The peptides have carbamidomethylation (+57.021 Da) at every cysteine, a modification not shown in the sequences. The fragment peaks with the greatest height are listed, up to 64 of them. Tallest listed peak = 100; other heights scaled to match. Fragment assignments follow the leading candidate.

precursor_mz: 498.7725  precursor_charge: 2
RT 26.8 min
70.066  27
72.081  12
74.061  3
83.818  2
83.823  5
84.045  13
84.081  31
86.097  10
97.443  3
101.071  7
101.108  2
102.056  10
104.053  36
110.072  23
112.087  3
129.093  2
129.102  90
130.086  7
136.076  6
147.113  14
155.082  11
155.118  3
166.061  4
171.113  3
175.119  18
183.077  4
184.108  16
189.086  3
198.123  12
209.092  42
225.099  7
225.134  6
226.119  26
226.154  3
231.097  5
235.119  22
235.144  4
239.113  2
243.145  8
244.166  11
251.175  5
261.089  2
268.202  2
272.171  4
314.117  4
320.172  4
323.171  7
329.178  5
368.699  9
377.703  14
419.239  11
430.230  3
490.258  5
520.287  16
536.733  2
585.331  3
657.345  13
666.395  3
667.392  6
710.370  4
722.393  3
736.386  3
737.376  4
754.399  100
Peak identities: 175.119: y1, 419.239: y3, 520.287: y4, 657.345: y5, 329.178: y5^2, 754.399: y6, 377.703: y6^2, 243.145: b2, 320.172: y5-H2O^2, 736.386: y6-H2O, 737.376: y6-NH3, 368.699: y6-H2O^2, 225.134: b2-H2O, 226.119: b2-NH3, 323.171: b3-NH3, 490.258: prec-NH3^2, 70.066: imm(P), 74.061: imm(T), 84.081: imm(K-NH3), 101.108: imm(K), 110.072: imm(H), 112.087: imm(R-NH3)
Candidate: NKPHTPFR
Certainty: firm
Other candidates: none
Modifications: none
Elemental formula: C45H69N15O11
Theoretical neutral mass: 995.5301 Da
Precursor mass error: +0.3 ppm
Intensity explained: 45%
Bonds covered: 5 of 7
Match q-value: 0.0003
Species: Mus musculus
Observed mass: 995.530 Da
Order not fixed by the main ion series: N1-K2, P6-F7

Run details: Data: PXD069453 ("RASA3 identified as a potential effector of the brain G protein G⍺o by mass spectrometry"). Taxonomy: Mus musculus. Experimental condition: material: whole brain lysate immunoprecipitate; treatment: anti-Gαo IP, GDP; dose: 100 µM nucleotide; extract: gel plug in-gel tryptic digest. Protease: trypsin. Instrument used: Q Exactive Plus. Fragmentation used: HCD.